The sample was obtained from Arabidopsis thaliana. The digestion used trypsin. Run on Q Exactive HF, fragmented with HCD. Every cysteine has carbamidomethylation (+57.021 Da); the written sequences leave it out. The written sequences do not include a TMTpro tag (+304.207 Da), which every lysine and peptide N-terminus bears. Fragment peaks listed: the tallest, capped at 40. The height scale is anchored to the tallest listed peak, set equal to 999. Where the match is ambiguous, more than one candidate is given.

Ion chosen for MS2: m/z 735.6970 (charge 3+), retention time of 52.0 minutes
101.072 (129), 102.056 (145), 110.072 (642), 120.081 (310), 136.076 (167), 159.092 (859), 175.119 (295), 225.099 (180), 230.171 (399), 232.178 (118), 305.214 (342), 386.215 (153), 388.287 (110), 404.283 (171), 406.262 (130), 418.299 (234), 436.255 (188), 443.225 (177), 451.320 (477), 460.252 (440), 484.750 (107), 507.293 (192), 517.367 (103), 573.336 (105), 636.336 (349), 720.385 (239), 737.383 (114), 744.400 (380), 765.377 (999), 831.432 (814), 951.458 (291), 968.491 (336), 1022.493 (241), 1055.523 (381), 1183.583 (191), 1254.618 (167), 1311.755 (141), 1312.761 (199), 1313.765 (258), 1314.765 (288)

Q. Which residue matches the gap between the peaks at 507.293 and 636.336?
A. With a residue mass of 129.043, glutamate (E) matches the gap of 129.043.

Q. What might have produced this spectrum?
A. MAEEWAQSHSGNLPSTR
Confidence in the match: confident, 99%

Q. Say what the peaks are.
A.
101.072	imm(Q)
102.056	imm(E)
110.072	imm(H)
159.092	imm(W)
175.119	y1
225.099	internal SH
305.214	cleaved tag
436.255	b1
443.225	y4-NH3
460.252	y4
484.750	y9++
507.293	b2
573.336	y5
636.336	b3
737.383	a4
744.400	y7
765.377	b4
831.432	y8
951.458	b5
968.491	y9
1022.493	b6
1055.523	y10
1183.583	y11
1254.618	y12

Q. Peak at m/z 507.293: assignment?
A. m/z 507.293 represents b2, namely the first 2 residues (MA), charge 1+.

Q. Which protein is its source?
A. NEDD8-activating enzyme E1 regulatory subunit AXR1 (AXR1, P42744), residues 233 to 249 (other genes whose proteins hold it: 3).

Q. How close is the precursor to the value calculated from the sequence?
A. The calculated value is m/z 735.6941, and the resulting error is +3.9 ppm.

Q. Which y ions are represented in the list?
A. y1, y4, y5, y7, y8, y9, y10, y11 and y12.